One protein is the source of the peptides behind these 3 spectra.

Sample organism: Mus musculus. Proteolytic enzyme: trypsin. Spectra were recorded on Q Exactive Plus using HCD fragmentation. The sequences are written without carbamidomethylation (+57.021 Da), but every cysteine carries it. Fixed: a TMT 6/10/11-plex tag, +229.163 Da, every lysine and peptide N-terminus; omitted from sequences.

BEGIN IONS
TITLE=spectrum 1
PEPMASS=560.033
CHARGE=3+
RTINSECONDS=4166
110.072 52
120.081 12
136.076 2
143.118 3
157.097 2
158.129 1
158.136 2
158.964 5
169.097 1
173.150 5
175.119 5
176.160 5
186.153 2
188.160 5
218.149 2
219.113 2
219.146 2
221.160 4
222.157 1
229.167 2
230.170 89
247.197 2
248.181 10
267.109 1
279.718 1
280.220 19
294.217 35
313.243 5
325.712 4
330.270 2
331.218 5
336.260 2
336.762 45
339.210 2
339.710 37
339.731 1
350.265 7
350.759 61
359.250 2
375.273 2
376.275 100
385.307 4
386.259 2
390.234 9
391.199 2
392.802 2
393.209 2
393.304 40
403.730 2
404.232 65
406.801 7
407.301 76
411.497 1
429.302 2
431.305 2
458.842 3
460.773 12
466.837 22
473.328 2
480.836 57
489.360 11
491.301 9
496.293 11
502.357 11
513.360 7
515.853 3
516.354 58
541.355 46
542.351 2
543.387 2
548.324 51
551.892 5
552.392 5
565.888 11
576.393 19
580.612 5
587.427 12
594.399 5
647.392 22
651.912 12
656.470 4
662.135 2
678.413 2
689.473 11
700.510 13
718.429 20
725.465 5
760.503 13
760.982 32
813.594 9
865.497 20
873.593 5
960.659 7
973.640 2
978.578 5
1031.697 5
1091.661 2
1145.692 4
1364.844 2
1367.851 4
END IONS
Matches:
1. KLIFAVGDK, confident
Annotation:
* 376.275 = y1 +K
* 491.301 = y2 +D
* 548.324 = y3 +G
* 647.392 = y4 +V
* 718.429 = y5 +A
* 865.497 = y6 +F
* 978.578 = y7 +I
* 1091.661 = y8 +L
* 587.427 = b1 +K
* 294.217 = b1(2+)
* 700.510 = b2 +L
* 350.759 = b2(2+)
* 813.594 = b3 +I
* 407.301 = b3(2+)
* 960.659 = b4 +F
* 480.836 = b4(2+)
* 1031.697 = b5 +A
* 516.354 = b5(2+)
* 565.888 = b6(2+) +V
* 594.399 = b7(2+) +G
* 651.912 = b8(2+) +D
* 359.250 = y1-NH3
* 157.097 = internal VG
* 219.113 = internal FA
* 120.081 = immonium F
* 230.170 = whole tag

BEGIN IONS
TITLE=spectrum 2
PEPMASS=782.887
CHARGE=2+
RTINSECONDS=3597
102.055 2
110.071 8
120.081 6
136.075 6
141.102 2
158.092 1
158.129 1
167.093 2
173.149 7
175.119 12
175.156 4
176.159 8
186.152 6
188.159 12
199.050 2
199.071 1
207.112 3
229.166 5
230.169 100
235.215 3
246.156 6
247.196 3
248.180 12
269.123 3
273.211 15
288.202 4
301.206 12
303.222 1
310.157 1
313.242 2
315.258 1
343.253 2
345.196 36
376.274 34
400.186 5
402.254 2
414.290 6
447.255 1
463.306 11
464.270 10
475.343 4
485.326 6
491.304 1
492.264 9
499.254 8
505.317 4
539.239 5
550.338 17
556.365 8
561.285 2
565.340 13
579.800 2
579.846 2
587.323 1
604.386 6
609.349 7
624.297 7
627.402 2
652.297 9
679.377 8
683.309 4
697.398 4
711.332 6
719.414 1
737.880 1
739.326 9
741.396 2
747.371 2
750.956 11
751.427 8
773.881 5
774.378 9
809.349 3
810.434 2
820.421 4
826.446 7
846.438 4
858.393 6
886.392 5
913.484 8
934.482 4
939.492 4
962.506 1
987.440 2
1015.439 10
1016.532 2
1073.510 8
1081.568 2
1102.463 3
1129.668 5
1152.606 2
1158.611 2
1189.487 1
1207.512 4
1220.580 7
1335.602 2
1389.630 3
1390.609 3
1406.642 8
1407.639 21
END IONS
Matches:
1. DFCSFESSK, confident
Annotation:
* 376.274 = y1 +K
* 463.306 = y2 +S
* 550.338 = y3 +S
* 679.377 = y4 +E
* 826.446 = y5 +F
* 913.484 = y6 +S
* 1073.510 = y7 +C
* 1220.580 = y8 +F
* 345.196 = b1 +D
* 492.264 = b2 +F
* 652.297 = b3 +C
* 739.326 = b4 +S
* 886.392 = b5 +F
* 1015.439 = b6 +E
* 1102.463 = b7 +S
* 1189.487 = b8 +S
* 464.270 = a2
* 624.297 = a3
* 711.332 = a4
* 858.393 = a5
* 987.440 = a6
* 773.881 = precursor-H2O(2+)
* 774.378 = precursor-NH3(2+)
* 102.055 = immonium E
* 120.081 = immonium F
* 230.169 = whole tag

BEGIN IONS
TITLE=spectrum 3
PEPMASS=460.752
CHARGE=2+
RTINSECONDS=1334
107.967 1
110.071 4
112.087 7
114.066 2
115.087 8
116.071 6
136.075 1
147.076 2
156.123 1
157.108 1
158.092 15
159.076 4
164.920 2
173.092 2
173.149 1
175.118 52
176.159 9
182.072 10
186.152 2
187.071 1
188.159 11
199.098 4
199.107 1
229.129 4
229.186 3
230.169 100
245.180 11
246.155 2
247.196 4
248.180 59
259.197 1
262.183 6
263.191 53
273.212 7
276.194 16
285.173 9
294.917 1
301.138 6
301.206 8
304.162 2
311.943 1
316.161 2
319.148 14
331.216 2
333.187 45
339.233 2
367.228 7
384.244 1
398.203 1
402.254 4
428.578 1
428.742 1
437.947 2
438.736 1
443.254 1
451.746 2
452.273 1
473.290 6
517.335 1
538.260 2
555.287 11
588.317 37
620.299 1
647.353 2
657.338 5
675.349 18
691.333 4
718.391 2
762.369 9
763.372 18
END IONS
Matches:
1. ATADSAR, confident
Annotation:
* 175.118 = y1 +R
* 246.155 = y2 +A
* 333.187 = y3 +S
* 620.299 = y6 +TAD
* 301.206 = b1 +A
* 402.254 = b2 +T
* 473.290 = b3 +A
* 588.317 = b4 +D
* 675.349 = b5 +S
* 157.108 = y1-H2O
* 158.092 = y1-NH3
* 229.129 = y2-NH3
* 316.161 = y3-NH3
* 384.244 = b2-H2O
* 657.338 = b5-H2O
* 273.212 = a1
* 647.353 = a5
* 451.746 = precursor-H2O(2+)
* 112.087 = immonium R-NH3
* 230.169 = whole tag

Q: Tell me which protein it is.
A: DNA helicase B (Helb, Q6NVF4).

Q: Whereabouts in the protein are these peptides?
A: DFCSFESSK (712-720), KLIFAVGDK (754-762), ATADSAR (970-976).

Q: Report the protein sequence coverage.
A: The protein has 1074 residues and they cover 25 of them (2%).